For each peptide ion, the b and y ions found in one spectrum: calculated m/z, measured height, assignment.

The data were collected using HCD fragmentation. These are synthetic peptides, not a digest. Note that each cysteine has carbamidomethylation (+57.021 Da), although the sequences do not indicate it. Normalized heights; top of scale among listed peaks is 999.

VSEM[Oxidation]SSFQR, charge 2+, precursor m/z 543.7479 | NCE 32
(175.119, 199) [y1]
(187.108, 254) [b2]
(303.178, 179) [y2]
(312.659, 5) [y5 2+]
(316.150, 83) [b3]
(386.176, 181) [y6 2+]
(450.246, 255) [y3]
(450.698, 75) [y7 2+]
(463.186, 42) [b4]
(494.214, 140) [y8 2+]
(537.278, 392) [y4]
(550.218, 5) [b5]
(624.310, 999) [y5]
(771.345, 495) [y6]
(900.388, 280) [y7]
(987.420, 400) [y8]

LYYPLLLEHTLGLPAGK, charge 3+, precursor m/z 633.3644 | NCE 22
(147.113, 4) [y1]
(277.155, 295) [b2]
(372.224, 34) [y4]
(440.218, 87) [b3]
(447.264, 7) [y9 2+]
(542.330, 23) [y6]
(568.327, 21) [y11 2+]
(624.869, 34) [y12 2+]
(655.414, 6) [y7]
(681.411, 21) [y13 2+]
(707.392, 5) [b12 2+]
(729.938, 916) [y14 2+]
(811.469, 999) [y15 2+]
(812.461, 56) [b14 2+]
(893.001, 132) [y16 2+]
(1022.563, 8) [y10]
(1248.731, 5) [y12]

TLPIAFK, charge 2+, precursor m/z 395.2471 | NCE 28
(147.113, 48) [y1]
(215.139, 199) [b2]
(288.181, 550) [y5 2+]
(294.181, 102) [y2]
(344.723, 7) [y6 2+]
(365.218, 226) [y3]
(478.302, 88) [y4]
(575.355, 999) [y5]
(688.439, 5) [y6]

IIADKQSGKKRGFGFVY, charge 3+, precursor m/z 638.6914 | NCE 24
(182.081, 316) [y1]
(227.175, 211) [b2]
(281.150, 75) [y2]
(298.213, 20) [b3]
(413.239, 19) [b4]
(487.266, 5) [y8 2+]
(535.322, 8) [b10 2+]
(541.334, 7) [b5]
(579.825, 5) [y10 2+]
(613.372, 9) [b11 2+]
(669.393, 7) [b6]
(687.370, 28) [y12 2+]
(743.928, 13) [b14 2+]
(751.417, 101) [y13 2+]
(808.931, 96) [y14 2+]
(817.462, 249) [b15 2+]
(844.449, 999) [y15 2+]
(866.996, 426) [b16 2+]
(900.991, 123) [y16 2+]
(973.525, 11) [y8]
(1245.674, 5) [y11]

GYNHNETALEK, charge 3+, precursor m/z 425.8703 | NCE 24
(147.113, 98) [y1]
(195.123, 18) [y3 2+]
(221.092, 88) [b2]
(230.642, 29) [y4 2+]
(276.155, 119) [y2]
(281.166, 37) [y5 2+]
(358.143, 59) [b6 2+]
(389.239, 214) [y3]
(408.667, 43) [b7 2+]
(444.186, 26) [b8 2+]
(460.277, 427) [y4]
(471.238, 110) [y8 2+]
(472.194, 18) [b4]
(528.259, 999) [y9 2+]
(561.324, 229) [y5]
(586.237, 49) [b5]
(609.791, 37) [y10 2+]
(690.367, 30) [y6]
(715.279, 87) [b6]
(804.410, 90) [y7]
(816.327, 16) [b7]

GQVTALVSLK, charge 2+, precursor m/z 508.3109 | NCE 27
(147.113, 31) [y1]
(186.087, 999) [b2]
(260.197, 22) [y2]
(285.156, 184) [b3]
(347.229, 149) [y3]
(366.237, 19) [y7 2+]
(386.203, 43) [b4]
(415.771, 28) [y8 2+]
(446.297, 103) [y4]
(457.241, 15) [b5]
(479.800, 6) [y9 2+]
(559.381, 140) [y5]
(570.325, 12) [b6]
(630.419, 249) [y6]
(669.393, 9) [b7]
(731.466, 918) [y7]
(756.425, 1) [b8]
(830.535, 766) [y8]

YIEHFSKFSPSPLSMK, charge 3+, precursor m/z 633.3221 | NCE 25
(147.113, 95) [y1]
(277.155, 217) [b2]
(278.153, 59) [y2]
(365.185, 31) [y3]
(380.207, 389) [y7 2+]
(406.197, 91) [b3]
(423.723, 111) [y8 2+]
(453.229, 106) [b7 2+]
(497.257, 34) [y9 2+]
(526.764, 212) [b8 2+]
(543.256, 80) [b4]
(570.280, 601) [b9 2+]
(575.322, 225) [y5]
(604.821, 89) [y11 2+]
(618.806, 60) [b10 2+]
(678.355, 160) [y12 2+]
(690.325, 101) [b5]
(746.884, 326) [y13 2+]
(759.407, 848) [y7]
(777.357, 102) [b6]
(810.906, 87) [b14 2+]
(811.406, 999) [y14 2+]
(846.439, 292) [y8]
(867.948, 123) [y15 2+]
(876.427, 100) [b15 2+]
(905.452, 183) [b7]
(993.507, 146) [y9]
(1052.520, 26) [b8]
(1139.552, 77) [b9]

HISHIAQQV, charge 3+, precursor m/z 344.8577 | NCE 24
(118.086, 218) [y1]
(238.124, 126) [b4 2+]
(251.150, 139) [b2]
(294.666, 288) [b5 2+]
(330.185, 737) [b6 2+]
(338.182, 90) [b3]
(394.214, 999) [b7 2+]
(458.243, 197) [b8 2+]
(475.241, 560) [b4]
(588.325, 161) [b5]
(659.362, 287) [b6]
(787.421, 114) [b7]